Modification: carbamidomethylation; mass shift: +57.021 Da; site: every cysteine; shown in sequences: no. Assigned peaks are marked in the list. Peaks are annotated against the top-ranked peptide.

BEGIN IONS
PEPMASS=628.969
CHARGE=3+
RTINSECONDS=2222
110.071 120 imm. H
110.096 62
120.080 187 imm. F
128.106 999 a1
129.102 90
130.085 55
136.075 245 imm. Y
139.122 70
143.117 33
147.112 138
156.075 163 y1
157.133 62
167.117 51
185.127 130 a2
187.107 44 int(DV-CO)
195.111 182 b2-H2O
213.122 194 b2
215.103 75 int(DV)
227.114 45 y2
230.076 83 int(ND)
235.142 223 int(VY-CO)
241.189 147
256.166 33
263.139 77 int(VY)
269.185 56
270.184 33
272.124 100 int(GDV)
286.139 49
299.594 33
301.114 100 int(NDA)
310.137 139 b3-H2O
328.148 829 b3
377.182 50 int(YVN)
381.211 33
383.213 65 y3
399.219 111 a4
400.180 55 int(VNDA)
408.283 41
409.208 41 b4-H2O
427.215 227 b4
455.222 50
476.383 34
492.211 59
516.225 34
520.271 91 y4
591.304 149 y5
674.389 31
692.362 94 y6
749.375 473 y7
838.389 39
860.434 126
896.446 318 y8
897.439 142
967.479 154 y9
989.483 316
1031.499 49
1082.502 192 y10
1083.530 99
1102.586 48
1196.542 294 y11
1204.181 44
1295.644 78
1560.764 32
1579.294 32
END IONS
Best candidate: [Acetyl]-LGDVYVNDAFGTAHRAH (prob. 0.99)
Calculated monoisotopic mass: 1883.8915 Da | Cleavages seen: 14 of 16 | Order not shown by the fragments: L1-G2, Y5-V6

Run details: Source species: Homo sapiens. The spectra were recorded with HCD fragmentation.